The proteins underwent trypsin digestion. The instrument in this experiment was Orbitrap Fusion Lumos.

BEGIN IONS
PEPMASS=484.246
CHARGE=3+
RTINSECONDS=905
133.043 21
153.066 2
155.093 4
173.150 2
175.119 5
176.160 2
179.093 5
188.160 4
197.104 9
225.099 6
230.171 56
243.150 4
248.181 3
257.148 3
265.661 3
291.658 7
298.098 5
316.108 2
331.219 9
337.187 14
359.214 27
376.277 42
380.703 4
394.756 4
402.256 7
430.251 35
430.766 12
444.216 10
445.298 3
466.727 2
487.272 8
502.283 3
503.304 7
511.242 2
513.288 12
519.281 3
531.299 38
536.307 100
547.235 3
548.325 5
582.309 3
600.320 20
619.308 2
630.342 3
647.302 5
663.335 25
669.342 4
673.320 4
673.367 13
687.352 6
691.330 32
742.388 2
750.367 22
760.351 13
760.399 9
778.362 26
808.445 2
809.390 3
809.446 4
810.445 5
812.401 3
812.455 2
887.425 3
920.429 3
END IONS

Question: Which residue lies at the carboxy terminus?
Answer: K, lysine.

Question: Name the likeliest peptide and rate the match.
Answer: (tmt)-EATC(cam)SHC(cam)K(tmt)
Estimated confidence: 0.99
Other possibilities: n/a

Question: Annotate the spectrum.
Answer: C(cam) immonium (133.043); SH-CO internal (197.104); SH internal (225.099); tag ion (230.171); HC(cam) internal (298.098); a1+ (331.219); y3++ (337.187); b1+ (359.214); y1+ (376.277); y4++ (380.703); a2+ (402.256); b2+ (430.251); a3+ (503.304); y6++ (511.242); b3-H2O+ (513.288); y2-NH3+ (519.281); b3+ (531.299); y2+ (536.307); a4+ (663.335); b4-H2O+ (673.320); y3+ (673.367); b4+ (691.330); y4-H2O+ (742.388); a5+ (750.367); b5-H2O+ (760.351); y4+ (760.399); b5+ (778.362); y5+ (920.429)

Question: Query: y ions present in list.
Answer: y1, y2, y3, y4, y5 and y6.

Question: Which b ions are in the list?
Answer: b1, b2, b3, b4 and b5.